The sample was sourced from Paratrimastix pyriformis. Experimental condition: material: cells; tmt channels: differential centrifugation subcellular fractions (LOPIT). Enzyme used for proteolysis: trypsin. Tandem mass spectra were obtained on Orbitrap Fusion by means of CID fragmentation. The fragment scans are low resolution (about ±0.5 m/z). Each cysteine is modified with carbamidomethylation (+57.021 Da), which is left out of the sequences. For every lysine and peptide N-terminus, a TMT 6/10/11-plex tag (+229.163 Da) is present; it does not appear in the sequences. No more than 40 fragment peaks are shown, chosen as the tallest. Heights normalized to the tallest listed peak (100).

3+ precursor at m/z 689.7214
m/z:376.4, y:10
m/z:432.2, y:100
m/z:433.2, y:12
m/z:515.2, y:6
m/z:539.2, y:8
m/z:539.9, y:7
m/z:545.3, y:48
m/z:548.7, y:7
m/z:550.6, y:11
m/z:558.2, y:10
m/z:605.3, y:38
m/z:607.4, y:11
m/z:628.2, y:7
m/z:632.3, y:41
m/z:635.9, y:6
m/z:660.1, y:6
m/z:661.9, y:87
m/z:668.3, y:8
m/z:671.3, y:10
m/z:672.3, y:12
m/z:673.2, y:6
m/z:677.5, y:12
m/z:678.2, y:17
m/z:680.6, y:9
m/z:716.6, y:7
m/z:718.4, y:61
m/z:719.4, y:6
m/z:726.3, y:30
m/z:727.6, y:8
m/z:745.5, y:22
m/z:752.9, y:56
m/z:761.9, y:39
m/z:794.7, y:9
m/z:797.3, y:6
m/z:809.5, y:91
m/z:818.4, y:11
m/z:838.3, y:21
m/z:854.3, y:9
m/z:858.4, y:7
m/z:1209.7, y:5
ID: LSQPAPGSELLLSIPCR [50%]; alternatively LSQPAPGSELLLSLPCR [50%]
Precursor neutral mass: 2066.142 Da
Assignments under the best match: 432.2 y3 | 545.3 y4 | 632.3 y5 | 745.5 y6 | 858.4 y7 | 550.6 y9(2+) | 671.3 y12(2+) | 558.2 b3 | 726.3 b5 | 548.7 b9(2+) | 1209.7 b10 | 605.3 b10(2+) | 661.9 b11(2+) | 718.4 b12(2+) | 761.9 b13(2+) | 818.4 b14(2+) | 752.9 b13-H2O(2+) | 809.5 b14-H2O(2+) | 433.2 y3 iso1